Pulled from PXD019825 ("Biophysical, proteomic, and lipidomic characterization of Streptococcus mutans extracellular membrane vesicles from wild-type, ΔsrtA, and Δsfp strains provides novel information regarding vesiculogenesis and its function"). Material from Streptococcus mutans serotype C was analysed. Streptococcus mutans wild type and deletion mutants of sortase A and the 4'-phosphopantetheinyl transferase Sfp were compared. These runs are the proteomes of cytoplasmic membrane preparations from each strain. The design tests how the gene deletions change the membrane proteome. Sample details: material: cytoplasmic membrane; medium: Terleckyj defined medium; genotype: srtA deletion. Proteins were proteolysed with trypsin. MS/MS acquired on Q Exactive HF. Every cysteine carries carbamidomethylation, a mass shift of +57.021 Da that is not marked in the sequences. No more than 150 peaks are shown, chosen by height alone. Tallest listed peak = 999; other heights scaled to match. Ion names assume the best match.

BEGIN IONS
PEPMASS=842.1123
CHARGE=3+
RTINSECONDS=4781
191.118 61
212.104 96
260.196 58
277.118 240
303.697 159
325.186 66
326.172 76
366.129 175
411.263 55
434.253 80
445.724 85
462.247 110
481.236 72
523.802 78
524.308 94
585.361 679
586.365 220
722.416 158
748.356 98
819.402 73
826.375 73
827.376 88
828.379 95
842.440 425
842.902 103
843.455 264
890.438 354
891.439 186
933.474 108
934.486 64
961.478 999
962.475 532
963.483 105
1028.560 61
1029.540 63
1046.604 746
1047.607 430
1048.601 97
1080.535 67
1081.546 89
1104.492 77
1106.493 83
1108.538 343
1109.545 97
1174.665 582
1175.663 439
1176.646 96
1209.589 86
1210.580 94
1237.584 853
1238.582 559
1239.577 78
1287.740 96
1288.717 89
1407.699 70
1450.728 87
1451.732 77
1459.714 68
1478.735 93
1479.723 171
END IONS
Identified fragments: 191.118 (b3-18^2), 212.104 (int. PN), 260.196 (y2), 277.118 (int. FE), 325.186 (int. PNL), 326.172 (int. PDL), 445.724 (b8^2), 462.247 (int. PNLH), 481.236 (b9^2), 523.802 (y9^2), 524.308 (y9^2 iso1), 585.361 (y5), 586.365 (y5 iso1), 722.416 (y6), 748.356 (b6), 819.402 (b7), 890.438 (b8), 891.439 (b8 iso1), 933.474 (a9), 961.478 (b9), 962.475 (b9 iso1), 963.483 (b9 iso2), 1046.604 (y9), 1047.607 (y9 iso1), 1108.538 (b10), 1109.545 (b10 iso1), 1174.665 (y11), 1175.663 (y11 iso1), 1209.589 (a11), 1237.584 (b11), 1238.582 (b11 iso1), 1239.577 (b11 iso2), 1287.740 (y12), 1407.699 (b13), 1450.728 (a14), 1451.732 (a14 iso1), 1478.735 (b14)
Assignment: IREYGEAAAFEIGAPNLHPDLIK - 99%
Molecular formula: C115H178N30O34
Calculated mass: 2523.3122 Da
Precursor error: +1.1 ppm
Share of listed intensity explained: 78%
Bond coverage: 12 of 22
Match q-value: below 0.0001
Taxon: Streptococcus mutans
Measured neutral mass: 2523.315 Da
Stretches of unproven order: I1-E6, P15-L17, P19-L21, I22-K23